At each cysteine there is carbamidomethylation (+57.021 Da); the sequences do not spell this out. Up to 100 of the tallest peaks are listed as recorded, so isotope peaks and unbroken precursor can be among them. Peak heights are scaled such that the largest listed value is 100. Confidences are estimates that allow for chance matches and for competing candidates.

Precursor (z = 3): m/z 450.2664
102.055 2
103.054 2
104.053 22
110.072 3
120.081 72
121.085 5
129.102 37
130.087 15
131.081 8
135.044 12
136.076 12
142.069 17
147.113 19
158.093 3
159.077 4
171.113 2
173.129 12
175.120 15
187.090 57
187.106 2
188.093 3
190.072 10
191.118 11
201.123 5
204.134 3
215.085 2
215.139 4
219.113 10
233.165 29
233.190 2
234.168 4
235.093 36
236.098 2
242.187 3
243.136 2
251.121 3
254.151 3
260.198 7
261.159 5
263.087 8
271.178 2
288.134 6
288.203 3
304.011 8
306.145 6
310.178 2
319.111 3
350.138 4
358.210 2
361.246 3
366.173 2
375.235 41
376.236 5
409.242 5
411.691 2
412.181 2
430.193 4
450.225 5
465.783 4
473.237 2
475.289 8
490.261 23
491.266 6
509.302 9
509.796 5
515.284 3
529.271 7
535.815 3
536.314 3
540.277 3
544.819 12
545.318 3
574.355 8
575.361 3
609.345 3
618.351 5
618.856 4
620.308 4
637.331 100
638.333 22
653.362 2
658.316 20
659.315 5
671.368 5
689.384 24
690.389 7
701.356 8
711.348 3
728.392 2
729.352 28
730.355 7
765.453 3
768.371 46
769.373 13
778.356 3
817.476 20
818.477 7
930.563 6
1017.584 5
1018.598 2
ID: LFASLKDVNTLK
How sure: very strong, 99%
Modified residues: none; Formula: C62H105N15O18; Intensity explained: 35%; Backbone bonds with an ion: 11 of 11; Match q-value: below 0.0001; Precursor neutral mass: 1347.777 Da
Interpreted peaks: imm(F) at 120.081 | imm(F) 13C at 121.085 | y1-H2O at 129.102 | y1-NH3 at 130.087 | y1 at 147.113 | a2 at 233.165 | a2 13C at 234.168 | y2-H2O at 242.187 | y2 at 260.198 | b2 at 261.159 | FAS-H2O internal at 288.134 | FAS internal at 306.145 | y3 at 361.246 | y7(2+) at 409.242 | DVNT internal at 430.193 | y8(2+) at 465.783 | y4 at 475.289 | y9(2+) at 509.302 | y10-H2O(2+) at 535.815 | y10-H2O(2+) 13C at 536.314 | y10(2+) at 544.819 | y10(2+) 13C at 545.318 | y5 at 574.355 | y5 13C at 575.361 | y11-H2O(2+) at 609.345 | y11(2+) at 618.351 | y11(2+) 13C at 618.856 | y6-H2O at 671.368 | y6 at 689.384 | y6 13C at 690.389 | y7 at 817.476 | y7 13C at 818.477 | y8 at 930.563 | y9 at 1017.584
Likely also present: MMFDSLR, charge 2, m/z 450.21; its peaks: y1 at 175.120 | b2 at 263.087 | y2 at 288.203 | y3 at 375.235 | y4 at 490.261 | y5 at 637.331 | y6 at 768.371

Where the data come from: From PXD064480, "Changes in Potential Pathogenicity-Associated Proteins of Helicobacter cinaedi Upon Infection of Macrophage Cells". Derived from Helicobacter cinaedi CCUG 18818 = ATCC BAA-847. Experimental condition: strain: ATCC BAA-847. Protease used: trypsin. Instrument = Q Exactive HF.